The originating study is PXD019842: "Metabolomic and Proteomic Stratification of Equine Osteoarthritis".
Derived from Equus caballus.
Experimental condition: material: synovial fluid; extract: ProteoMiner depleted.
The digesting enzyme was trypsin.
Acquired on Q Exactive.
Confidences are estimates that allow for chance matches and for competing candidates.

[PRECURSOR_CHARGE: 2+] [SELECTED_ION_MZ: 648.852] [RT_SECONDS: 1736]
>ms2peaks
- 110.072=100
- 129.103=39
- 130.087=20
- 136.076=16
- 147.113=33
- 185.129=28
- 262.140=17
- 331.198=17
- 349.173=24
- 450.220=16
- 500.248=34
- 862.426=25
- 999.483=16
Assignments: [(110.07, "imm(H)"), (129.10, "y1-H2O"), (500.25, "y9++"), (147.11, "y1"), (185.13, "b2"), (862.43, "y8"), (349.17, "y3"), (130.09, "y1-NH3"), (262.14, "y2"), (450.22, "y4"), (999.48, "y9")]
Peptide matches:
- IALHGNQITSDK | 0.99
Elemental formula: C55H93N17O19
Theoretical neutral mass: 1295.6834 Da
Matched intensity: 92%
Cleavages seen: 7 of 11
Order not fixed by the main ion series: I1-A2, G5-I8